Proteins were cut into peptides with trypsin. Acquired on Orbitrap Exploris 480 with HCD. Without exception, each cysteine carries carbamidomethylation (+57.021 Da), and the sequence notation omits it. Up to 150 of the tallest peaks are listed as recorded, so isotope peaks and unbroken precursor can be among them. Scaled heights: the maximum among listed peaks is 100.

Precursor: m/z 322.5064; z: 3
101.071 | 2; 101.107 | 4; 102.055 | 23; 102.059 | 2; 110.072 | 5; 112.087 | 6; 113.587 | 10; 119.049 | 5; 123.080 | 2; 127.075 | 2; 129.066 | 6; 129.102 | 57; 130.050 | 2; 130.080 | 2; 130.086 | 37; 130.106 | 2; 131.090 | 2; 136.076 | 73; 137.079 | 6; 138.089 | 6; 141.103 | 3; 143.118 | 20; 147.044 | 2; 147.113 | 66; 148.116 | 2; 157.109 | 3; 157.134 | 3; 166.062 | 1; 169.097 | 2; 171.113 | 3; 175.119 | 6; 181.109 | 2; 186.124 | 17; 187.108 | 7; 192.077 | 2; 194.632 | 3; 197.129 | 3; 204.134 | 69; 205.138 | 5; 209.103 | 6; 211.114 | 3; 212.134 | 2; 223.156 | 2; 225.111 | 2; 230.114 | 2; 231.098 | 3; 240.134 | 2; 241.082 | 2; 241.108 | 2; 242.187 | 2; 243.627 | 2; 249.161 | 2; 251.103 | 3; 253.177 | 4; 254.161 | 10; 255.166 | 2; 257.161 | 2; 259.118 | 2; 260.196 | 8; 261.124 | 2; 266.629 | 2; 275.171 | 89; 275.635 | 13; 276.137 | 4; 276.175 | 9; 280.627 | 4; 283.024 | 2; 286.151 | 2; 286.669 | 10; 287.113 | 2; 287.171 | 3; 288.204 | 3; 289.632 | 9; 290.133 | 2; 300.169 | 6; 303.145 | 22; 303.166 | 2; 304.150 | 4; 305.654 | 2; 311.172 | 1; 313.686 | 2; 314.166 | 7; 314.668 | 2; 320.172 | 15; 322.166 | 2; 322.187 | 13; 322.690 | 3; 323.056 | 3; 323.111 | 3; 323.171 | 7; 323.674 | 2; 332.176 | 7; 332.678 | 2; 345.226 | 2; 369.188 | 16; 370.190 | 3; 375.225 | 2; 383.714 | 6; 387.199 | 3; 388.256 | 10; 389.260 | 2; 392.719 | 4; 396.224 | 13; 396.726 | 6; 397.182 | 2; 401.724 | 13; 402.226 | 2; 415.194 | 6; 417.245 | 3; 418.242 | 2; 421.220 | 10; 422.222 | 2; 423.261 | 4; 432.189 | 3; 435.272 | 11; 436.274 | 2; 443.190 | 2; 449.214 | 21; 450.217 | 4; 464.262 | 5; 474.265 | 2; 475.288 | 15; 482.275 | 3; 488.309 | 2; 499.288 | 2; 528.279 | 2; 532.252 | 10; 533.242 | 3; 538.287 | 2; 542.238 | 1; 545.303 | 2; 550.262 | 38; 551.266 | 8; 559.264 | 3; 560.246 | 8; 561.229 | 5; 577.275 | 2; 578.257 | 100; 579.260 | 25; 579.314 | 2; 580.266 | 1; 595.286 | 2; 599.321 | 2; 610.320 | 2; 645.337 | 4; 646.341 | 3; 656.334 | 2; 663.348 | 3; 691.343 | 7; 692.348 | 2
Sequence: YREEIAGK
Conf.: 99%
Molecular formula: C42H68N12O14; Monoisotopic mass: 964.4978 Da; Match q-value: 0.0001; Observed mass: 964.497 Da
Assignments: 101.07 AG-CO internal, 101.11 imm. K, 102.06 imm. E, 112.09 imm. R-NH3, 129.07 AG internal, 129.10 y(1)-H2O, 130.09 y(1)-NH3, 131.09 y(1)-NH3 13C, 136.08 imm. Y, 137.08 imm. Y 13C, 138.09 y(3)²⁺, 147.11 y(1), 148.12 y(1) 13C, 186.12 y(2)-H2O, 187.11 y(2)-NH3, 194.63 y(4)²⁺, 204.13 y(2), 205.14 y(2) 13C, 225.11 b(3)²⁺, 257.16 y(3)-H2O, 275.17 y(3), 276.18 y(3) 13C, 280.63 b(4)-H2O²⁺, 286.15 RE internal, 289.63 b(4)²⁺, 290.13 b(4)²⁺ 13C, 303.15 b(2)-NH3, 304.15 b(2)-NH3 13C, 320.17 b(2), 388.26 y(4), 389.26 y(4) 13C, 392.72 y(7)-H2O²⁺, 397.18 REE-H2O internal, 401.72 y(7)²⁺, 402.23 y(7)²⁺ 13C, 415.19 REE internal, 421.22 a(3), 422.22 a(3) 13C, 432.19 b(3)-NH3, 449.21 b(3), 450.22 b(3) 13C, 499.29 y(5)-H2O, 528.28 REEI internal, 550.26 a(4), 551.27 a(4) 13C, 560.25 b(4)-H2O, 561.23 b(4)-NH3, 578.26 b(4), 579.26 b(4) 13C, 580.27 b(4) 13C2, 663.35 a(5), 691.34 b(5), 692.35 b(5) 13C